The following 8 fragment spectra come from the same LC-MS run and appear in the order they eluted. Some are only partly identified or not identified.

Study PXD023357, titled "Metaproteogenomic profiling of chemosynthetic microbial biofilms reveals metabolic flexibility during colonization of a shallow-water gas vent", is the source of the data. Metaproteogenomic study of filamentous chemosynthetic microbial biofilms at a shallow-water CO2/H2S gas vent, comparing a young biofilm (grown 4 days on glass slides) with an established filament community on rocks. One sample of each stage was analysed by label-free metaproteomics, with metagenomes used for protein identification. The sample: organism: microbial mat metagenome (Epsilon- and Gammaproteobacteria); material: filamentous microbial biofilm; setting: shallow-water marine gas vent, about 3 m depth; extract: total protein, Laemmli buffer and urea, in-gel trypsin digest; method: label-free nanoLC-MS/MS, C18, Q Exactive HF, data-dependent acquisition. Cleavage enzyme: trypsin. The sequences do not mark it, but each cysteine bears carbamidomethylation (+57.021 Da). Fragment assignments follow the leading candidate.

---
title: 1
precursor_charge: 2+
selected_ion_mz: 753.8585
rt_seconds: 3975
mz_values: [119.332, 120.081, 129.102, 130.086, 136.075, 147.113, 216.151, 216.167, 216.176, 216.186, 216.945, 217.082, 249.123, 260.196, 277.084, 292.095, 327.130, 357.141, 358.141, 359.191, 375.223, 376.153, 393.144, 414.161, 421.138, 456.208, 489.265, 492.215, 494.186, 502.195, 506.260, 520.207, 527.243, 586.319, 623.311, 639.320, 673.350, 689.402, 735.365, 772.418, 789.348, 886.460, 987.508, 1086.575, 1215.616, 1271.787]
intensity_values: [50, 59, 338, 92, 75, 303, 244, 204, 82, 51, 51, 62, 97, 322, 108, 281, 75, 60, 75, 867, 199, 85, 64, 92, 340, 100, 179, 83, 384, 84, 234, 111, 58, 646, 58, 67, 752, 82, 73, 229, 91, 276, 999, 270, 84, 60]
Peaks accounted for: 147.113 [y1]; 260.196 [y2]; 375.223 [y3]; 489.265 [y4]; 586.319 [y5]; 673.350 [y6]; 772.418 [y7]; 886.460 [y8]; 987.508 [y9]; 1086.575 [y10]; 1215.616 [y11]; 292.095 [b3]; 421.138 [b4]; 520.207 [b5]; 129.102 [y1-H2O]; 130.086 [y1-NH3]; 357.141 [b4-CH4SO]; 456.208 [b5-CH4SO]; 502.195 [b5-H2O]; 393.144 [a4]; 277.084 [internal-M(+15.99)E]; 327.130 [internal-PND]; 358.141 [internal-M(+15.99)EV-H2O]; 376.153 [internal-M(+15.99)EV]; 414.161 [internal-SPND]
Rank 1: SGM(+15.99)EVTNVSPNDLK (confident, 99%)
Molecular formula: C61H103N17O25S
Precursor neutral mass: 1505.702 Da

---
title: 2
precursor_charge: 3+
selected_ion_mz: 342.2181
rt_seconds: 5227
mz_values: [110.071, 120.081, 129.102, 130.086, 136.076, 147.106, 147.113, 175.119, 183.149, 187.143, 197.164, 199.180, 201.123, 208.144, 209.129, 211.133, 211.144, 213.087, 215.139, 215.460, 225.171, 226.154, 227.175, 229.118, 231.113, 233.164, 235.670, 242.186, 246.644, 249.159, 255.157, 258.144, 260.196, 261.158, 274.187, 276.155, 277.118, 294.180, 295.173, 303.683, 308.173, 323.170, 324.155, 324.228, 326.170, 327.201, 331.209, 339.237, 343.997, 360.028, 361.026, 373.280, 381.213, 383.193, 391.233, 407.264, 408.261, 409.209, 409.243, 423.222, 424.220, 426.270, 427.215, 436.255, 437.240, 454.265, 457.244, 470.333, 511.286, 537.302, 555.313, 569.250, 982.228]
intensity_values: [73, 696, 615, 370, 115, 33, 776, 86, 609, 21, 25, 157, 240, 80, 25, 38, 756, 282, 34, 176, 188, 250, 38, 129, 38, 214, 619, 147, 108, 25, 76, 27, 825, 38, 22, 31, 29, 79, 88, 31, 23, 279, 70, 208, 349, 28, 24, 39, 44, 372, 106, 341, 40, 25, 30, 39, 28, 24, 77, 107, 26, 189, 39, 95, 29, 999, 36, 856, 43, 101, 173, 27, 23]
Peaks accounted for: 147.113 [y1]; 260.196 [y2]; 373.280 [y3]; 187.143 [y3(2+)]; 470.333 [y4]; 235.670 [y4(2+)]; 226.154 [b2]; 454.265 [b4]; 555.313 [b5]; 129.102 [y1-H2O]; 130.086 [y1-NH3]; 242.186 [y2-H2O]; 208.144 [b2-H2O]; 209.129 [b2-NH3]; 323.170 [b3-H2O]; 324.155 [b3-NH3]; 436.255 [b4-H2O]; 437.240 [b4-NH3]; 537.302 [b5-H2O]; 426.270 [a4]; 183.149 [internal-PL-CO]; 199.180 [internal-LL-CO]; 201.123 [internal-DL-CO]; 211.144 [internal-PL]; 213.087 [internal-PD]; 215.139 [internal-LT]; 227.175 [internal-LL]; 229.118 [internal-DL]; 324.228 [internal-PLL]; 326.170 [internal-PDL]; 427.215 [internal-PDLT]
Rank 1: KPDLTPLLK (possible, 50%); or KPDLTPLIK (possible, 50%)
Mass alone cannot separate the I and L versions.
Precursor neutral mass: 1023.632 Da

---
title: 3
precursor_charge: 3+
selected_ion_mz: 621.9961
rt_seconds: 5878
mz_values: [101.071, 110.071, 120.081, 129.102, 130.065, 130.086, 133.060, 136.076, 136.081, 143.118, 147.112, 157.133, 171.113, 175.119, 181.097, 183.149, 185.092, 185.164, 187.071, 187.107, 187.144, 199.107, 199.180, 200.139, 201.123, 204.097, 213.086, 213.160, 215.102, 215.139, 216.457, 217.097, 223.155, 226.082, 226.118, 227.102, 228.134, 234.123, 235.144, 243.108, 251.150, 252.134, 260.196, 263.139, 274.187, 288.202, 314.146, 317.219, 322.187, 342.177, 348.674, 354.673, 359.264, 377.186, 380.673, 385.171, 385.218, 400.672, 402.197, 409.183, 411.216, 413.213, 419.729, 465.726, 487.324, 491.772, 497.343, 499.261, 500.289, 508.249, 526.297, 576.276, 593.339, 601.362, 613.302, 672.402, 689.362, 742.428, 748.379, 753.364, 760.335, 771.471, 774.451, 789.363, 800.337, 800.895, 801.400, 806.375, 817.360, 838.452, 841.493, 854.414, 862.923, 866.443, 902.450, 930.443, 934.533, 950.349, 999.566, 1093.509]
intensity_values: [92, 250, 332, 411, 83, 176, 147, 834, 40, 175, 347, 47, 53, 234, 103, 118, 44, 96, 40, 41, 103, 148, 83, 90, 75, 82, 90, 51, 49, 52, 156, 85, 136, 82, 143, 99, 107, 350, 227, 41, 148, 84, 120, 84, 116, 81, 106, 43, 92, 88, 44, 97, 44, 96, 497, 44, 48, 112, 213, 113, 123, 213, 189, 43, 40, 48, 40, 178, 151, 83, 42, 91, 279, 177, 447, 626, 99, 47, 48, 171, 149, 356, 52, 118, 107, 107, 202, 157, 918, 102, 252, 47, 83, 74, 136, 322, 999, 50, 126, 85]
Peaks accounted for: 147.112 [y1]; 260.196 [y2]; 359.264 [y3]; 487.324 [y4]; 601.362 [y5]; 672.402 [y6]; 771.471 [y7]; 934.533 [y8]; 499.261 [b4]; 613.302 [b5]; 760.335 [b6]; 380.673 [b6(2+)]; 817.360 [b7]; 409.183 [b7(2+)]; 930.443 [b8]; 465.726 [b8(2+)]; 1093.509 [b9]; 753.364 [b13(2+)]; 129.102 [y1-H2O]; 130.086 [y1-NH3]; 800.337 [b7-NH3]; 400.672 [b7-NH3(2+)]; 866.443 [b8-CH4SO]; 789.363 [a7]; 902.450 [a8]; 143.118 [internal-GI-CO]; 171.113 [internal-GI]; 185.164 [internal-VI-CO]; 200.139 [internal-LN-CO]; 213.160 [internal-VI]; 228.134 [internal-LN]; 235.144 [internal-YV-CO]; 243.108 [internal-NQ]; 263.139 [internal-YV]; 314.146 [internal-ANQ]; 342.177 [internal-NQV]; 413.213 [internal-VANQ]; 101.071 [imm Q]; 136.076 [imm Y]
Rank 1: RLNDNM(+15.99)GIYVANQVIK (confident, 99%)
Molecular formula: C80H134N24O25S
Precursor neutral mass: 1862.966 Da

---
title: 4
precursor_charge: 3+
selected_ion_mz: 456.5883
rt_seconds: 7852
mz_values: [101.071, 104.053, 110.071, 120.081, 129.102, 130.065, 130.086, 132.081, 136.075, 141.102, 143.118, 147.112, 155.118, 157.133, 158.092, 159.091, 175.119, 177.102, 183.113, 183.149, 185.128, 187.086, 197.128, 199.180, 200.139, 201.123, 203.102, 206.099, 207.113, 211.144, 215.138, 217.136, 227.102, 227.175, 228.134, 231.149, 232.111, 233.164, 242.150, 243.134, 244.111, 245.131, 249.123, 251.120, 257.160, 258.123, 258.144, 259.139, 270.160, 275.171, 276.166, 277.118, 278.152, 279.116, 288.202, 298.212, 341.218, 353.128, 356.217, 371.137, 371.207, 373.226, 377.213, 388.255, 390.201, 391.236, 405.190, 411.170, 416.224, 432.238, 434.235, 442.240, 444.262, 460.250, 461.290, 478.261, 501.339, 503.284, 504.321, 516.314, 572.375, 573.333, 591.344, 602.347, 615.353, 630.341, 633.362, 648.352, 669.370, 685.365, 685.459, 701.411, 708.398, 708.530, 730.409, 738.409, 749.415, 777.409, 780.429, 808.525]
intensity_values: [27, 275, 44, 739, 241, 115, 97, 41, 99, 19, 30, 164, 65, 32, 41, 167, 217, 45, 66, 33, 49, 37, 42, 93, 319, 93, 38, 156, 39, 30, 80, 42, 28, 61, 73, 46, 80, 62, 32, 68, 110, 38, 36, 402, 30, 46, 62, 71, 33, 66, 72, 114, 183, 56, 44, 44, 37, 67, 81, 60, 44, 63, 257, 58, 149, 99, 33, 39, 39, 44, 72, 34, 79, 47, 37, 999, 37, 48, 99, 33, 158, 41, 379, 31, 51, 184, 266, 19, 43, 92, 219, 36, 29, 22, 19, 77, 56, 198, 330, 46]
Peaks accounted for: 175.119 [y1]; 276.166 [y2]; 377.213 [y3]; 478.261 [y4]; 591.344 [y5]; 738.409 [y6]; 373.226 [b3]; 444.262 [b4]; 630.341 [b5]; 777.409 [b6]; 158.092 [y1-NH3]; 259.139 [y2-NH3]; 460.250 [y4-H2O]; 573.333 [y5-H2O]; 602.347 [a5]; 749.415 [a6]; 371.207 [internal-IAW]; 405.190 [internal-AWF]; 104.053 [imm M]; 120.081 [imm F]; 159.091 [imm W]
Rank 1: KMIAWFITTTR (confident, 99%)
Molecular formula: C64H102N16O15S
Precursor neutral mass: 1366.743 Da

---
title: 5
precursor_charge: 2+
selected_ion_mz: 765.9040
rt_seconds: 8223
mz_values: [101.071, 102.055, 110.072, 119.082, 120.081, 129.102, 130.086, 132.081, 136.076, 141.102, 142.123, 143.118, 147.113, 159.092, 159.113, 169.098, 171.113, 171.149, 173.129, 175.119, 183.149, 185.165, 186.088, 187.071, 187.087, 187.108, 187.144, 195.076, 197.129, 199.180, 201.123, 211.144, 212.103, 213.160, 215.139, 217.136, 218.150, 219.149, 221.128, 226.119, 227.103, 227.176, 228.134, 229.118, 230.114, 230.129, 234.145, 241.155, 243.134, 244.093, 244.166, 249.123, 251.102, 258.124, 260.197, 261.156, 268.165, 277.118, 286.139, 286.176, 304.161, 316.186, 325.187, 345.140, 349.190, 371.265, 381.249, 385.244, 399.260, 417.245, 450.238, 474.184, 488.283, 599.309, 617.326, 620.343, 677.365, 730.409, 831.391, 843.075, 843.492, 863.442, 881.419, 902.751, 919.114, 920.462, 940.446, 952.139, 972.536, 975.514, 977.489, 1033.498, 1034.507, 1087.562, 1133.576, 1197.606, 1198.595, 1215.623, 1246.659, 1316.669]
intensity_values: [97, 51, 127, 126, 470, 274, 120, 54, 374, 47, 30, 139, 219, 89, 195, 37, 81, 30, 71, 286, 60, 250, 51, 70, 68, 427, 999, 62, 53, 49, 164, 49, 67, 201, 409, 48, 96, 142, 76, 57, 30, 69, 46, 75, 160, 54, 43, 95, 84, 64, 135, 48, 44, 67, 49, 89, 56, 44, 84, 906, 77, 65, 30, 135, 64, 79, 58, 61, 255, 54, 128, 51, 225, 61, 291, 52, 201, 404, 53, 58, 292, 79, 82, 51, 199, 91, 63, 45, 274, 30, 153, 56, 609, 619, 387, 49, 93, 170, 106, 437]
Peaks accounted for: 175.119 [y1]; 304.161 [y2]; 417.245 [y3]; 488.283 [y4]; 617.326 [y5]; 730.409 [y6]; 843.492 [y7]; 972.536 [y8]; 1087.562 [y9]; 1215.623 [y10]; 1316.669 [y11]; 215.139 [b2]; 316.186 [b3]; 599.309 [y5-H2O]; 1197.606 [y10-H2O]; 1198.595 [y10-NH3]; 197.129 [b2-H2O]; 187.144 [a2]; 345.140 [internal-TQD]; 474.184 [internal-TQDE]; 101.071 [imm Q]; 102.055 [imm E]
Rank 1: TITQDELLEAIER (confident, 99%)
Molecular formula: C65H111N17O25
Precursor neutral mass: 1529.793 Da
Another precursor seems to contribute: SVVIVGGGWGGLTMAK, charge 2, m/z 766.42; its peaks: 147.113 [y1]; 187.108 [b2]; 218.150 [y2]; 286.176 [b3]; 349.190 [y3]; 399.260 [b4]; 450.238 [y4]; 620.343 [y6]; 677.365 [y7]; 863.442 [y8]; 920.462 [y9]; 977.489 [y10]; 1034.507 [y11]; 1133.576 [y12]; 1246.659 [y13]

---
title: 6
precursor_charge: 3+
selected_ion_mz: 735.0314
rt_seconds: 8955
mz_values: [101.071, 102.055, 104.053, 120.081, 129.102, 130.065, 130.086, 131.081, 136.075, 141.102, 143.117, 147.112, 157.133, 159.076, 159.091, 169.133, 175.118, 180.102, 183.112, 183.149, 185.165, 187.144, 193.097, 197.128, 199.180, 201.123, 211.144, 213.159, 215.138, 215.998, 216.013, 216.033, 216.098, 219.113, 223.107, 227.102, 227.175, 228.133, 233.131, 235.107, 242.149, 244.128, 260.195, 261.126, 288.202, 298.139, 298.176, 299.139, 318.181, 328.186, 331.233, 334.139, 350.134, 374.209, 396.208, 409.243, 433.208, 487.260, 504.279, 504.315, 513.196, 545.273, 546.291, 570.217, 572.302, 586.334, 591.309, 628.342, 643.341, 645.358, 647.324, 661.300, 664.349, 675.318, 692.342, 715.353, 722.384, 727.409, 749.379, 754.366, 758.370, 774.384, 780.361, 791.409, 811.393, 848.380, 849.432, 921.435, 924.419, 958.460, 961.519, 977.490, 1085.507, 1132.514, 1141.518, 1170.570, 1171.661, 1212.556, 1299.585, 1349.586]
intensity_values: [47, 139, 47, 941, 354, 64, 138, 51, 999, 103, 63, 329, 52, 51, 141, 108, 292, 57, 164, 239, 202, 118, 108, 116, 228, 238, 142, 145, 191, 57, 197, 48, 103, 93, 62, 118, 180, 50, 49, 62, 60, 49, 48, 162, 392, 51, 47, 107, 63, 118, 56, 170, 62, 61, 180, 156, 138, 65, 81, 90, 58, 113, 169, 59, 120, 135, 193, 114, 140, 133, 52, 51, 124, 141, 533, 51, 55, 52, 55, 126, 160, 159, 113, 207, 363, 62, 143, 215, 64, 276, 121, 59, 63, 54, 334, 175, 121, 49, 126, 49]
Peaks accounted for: 147.112 [y1]; 409.243 [y3]; 572.302 [y4]; 643.341 [y5]; 758.370 [y6]; 921.435 [y7]; 1141.518 [y9]; 1212.556 [y10]; 1299.585 [y11]; 261.126 [b2]; 374.209 [b3]; 545.273 [b5]; 692.342 [b6]; 791.409 [b7]; 129.102 [y1-H2O]; 130.086 [y1-NH3]; 197.128 [b2-CH4SO]; 628.342 [b6-CH4SO]; 675.318 [b6-NH3]; 727.409 [b7-CH4SO]; 774.384 [b7-NH3]; 233.131 [a2]; 664.349 [a6]; 216.098 [internal-SAG]; 350.134 [internal-YDA]; 513.196 [internal-YYDA]; 104.053 [imm M]; 120.081 [imm F]; 136.075 [imm Y]
Rank 1: IM(+15.99)LGNFVLSAGYYDAYYVK (confident, 99%)
Molecular formula: C105H151N21O29S
Precursor neutral mass: 2202.072 Da

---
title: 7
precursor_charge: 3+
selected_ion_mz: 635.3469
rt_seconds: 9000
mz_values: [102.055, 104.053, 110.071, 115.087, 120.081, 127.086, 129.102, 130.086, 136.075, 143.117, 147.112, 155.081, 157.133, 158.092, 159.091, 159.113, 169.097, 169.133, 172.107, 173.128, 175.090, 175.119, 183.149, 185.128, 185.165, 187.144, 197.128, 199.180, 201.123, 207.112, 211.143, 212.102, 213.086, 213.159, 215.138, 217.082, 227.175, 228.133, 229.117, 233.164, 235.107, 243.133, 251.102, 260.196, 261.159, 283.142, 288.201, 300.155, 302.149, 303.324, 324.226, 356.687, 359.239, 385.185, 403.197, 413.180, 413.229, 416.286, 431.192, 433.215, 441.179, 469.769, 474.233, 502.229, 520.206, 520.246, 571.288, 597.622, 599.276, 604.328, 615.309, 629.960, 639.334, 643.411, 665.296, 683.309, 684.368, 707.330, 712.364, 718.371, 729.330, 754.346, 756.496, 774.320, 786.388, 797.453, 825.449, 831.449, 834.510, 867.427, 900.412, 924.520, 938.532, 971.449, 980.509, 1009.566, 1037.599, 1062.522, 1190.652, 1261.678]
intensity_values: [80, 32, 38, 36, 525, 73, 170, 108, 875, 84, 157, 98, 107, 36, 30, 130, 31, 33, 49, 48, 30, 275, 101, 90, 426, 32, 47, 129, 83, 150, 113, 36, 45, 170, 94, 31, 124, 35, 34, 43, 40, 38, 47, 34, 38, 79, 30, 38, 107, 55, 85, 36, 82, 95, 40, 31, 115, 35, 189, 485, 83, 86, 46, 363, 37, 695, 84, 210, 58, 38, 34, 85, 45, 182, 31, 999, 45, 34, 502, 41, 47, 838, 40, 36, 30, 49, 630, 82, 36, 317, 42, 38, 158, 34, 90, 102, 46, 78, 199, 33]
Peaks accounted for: 175.119 [y1]; 433.215 [y4]; 520.246 [y5]; 683.309 [y6]; 754.346 [y7]; 867.427 [y8]; 980.509 [y9]; 1190.652 [y11]; 1261.678 [y12]; 213.159 [b2]; 924.520 [b9]; 1037.599 [b10]; 158.092 [y1-NH3]; 665.296 [y6-H2O]; 185.165 [a2]; 127.086 [internal-PG-CO]; 155.081 [internal-PG]; 157.133 [internal-LA-CO]; 169.097 [internal-AP]; 169.133 [internal-VP-CO]; 183.149 [internal-PI-CO]; 185.128 [internal-LA]; 197.128 [internal-VP]; 199.180 [internal-IL-CO]; 207.112 [internal-AY-CO]; 211.143 [internal-PI]; 227.175 [internal-IL]; 235.107 [internal-AY]; 251.102 [internal-YS]; 302.149 [internal-PGF]; 324.226 [internal-PIL]; 431.192 [internal-PGFE]; 502.229 [internal-PGFEA]; 599.276 [internal-PGFEAP]; 102.055 [imm E]; 120.081 [imm F]; 136.075 [imm Y]
Rank 1: LVPGFEAPILLAYSGSNR (confident, 99%)
Molecular formula: C88H138N22O25
Precursor neutral mass: 1903.019 Da

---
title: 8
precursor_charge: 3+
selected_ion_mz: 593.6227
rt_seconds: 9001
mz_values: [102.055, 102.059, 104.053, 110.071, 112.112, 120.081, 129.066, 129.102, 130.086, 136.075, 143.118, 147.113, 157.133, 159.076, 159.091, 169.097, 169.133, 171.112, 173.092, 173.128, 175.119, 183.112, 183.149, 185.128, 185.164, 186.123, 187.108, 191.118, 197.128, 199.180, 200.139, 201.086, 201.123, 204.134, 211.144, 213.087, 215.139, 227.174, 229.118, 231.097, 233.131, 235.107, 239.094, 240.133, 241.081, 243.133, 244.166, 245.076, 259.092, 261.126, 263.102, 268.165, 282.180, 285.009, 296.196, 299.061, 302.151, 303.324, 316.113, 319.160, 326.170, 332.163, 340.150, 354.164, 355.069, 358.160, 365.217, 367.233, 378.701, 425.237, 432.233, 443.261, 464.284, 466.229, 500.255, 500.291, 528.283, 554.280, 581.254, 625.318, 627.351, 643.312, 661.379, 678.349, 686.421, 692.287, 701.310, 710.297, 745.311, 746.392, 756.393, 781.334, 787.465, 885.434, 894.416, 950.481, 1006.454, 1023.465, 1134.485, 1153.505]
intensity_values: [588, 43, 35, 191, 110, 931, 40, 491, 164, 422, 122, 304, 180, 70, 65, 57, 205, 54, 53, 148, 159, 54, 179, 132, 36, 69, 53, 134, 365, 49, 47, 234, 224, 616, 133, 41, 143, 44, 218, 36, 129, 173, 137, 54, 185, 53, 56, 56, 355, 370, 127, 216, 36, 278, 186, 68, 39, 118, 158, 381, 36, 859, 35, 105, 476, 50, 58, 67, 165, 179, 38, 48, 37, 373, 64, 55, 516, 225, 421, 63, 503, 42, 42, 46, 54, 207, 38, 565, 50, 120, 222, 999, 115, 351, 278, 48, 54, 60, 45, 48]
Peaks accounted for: 147.113 [y1]; 204.134 [y2]; 319.160 [y3]; 466.229 [y4]; 581.254 [y5]; 710.297 [y6]; 781.334 [y7]; 894.416 [y8]; 1023.465 [y9]; 261.126 [b2]; 332.163 [b3]; 528.283 [b5]; 627.351 [b6]; 756.393 [b7]; 885.434 [b8]; 129.102 [y1-H2O]; 130.086 [y1-NH3]; 186.123 [y2-H2O]; 187.108 [y2-NH3]; 692.287 [y6-H2O]; 1134.485 [y10-H2O]; 197.128 [b2-CH4SO]; 268.165 [b3-CH4SO]; 365.217 [b4-CH4SO]; 464.284 [b5-CH4SO]; 233.131 [a2]; 500.291 [a5]; 157.133 [internal-IA-CO]; 169.097 [internal-AP]; 173.092 [internal-AE-CO]; 185.128 [internal-IA]; 201.086 [internal-AE]; 201.123 [internal-VE-CO]; 215.139 [internal-EL-CO]; 229.118 [internal-VE]; 231.097 [internal-EE-CO]; 235.107 [internal-DF-CO]; 241.081 [internal-EE-H2O]; 243.133 [internal-EL]; 245.076 [internal-ED]; 259.092 [internal-EE]; 263.102 [internal-DF]; 282.180 [internal-IAP]; 296.196 [internal-PVV]; 316.113 [internal-AED]; 340.150 [internal-VEE-H2O]; 358.160 [internal-VEE]; 367.233 [internal-APVV]; 425.237 [internal-PVVE]; 554.280 [internal-PVVEE]; 102.055 [imm E]; 104.053 [imm M]; 120.081 [imm F]
Rank 1: M(+15.99)IAPVVEELAEDFDGK (confident, 99%)
Molecular formula: C78H123N17O28S
Precursor neutral mass: 1777.846 Da